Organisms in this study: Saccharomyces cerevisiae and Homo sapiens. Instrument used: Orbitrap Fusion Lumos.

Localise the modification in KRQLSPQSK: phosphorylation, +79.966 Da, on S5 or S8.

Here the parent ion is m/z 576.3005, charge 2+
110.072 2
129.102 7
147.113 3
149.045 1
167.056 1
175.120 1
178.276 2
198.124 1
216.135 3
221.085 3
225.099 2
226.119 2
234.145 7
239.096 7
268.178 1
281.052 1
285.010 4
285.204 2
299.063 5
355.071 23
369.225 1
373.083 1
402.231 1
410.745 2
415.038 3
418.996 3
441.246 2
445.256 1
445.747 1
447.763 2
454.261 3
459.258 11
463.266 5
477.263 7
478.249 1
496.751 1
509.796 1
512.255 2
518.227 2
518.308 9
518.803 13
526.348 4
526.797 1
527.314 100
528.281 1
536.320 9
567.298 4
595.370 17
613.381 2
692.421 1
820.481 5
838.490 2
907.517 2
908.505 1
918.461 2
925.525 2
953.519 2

The modification is assigned to S5: KRQLS(ph)PQSK. Fits S5, not S8: y(2) at 234.145, y(4) at 459.258 and b(7) at 918.461.

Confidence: near certain
Matched peaks: 129.102: y(1)-18, 147.113: y(1), 198.124: internal PQ-28, 216.135: y(2)-18, 226.119: internal PQ, 234.145: y(2), 268.178: b(2)-17, 285.204: b(2), 410.745: b(7)-98^2, 441.246: y(4)-18, 454.261: b(8)-98^2, 459.258: y(4), 463.266: y(8)-98^2, 512.255: y(8)^2, 526.348: b(4), 527.314: prec-98^2, 528.281: y(5)-98, 567.298: prec-18^2, 595.370: b(5)-98, 692.421: b(6)-98, 820.481: b(7)-98, 907.517: b(8)-98, 908.505: b(8)-98+i, 918.461: b(7), 925.525: y(8)-98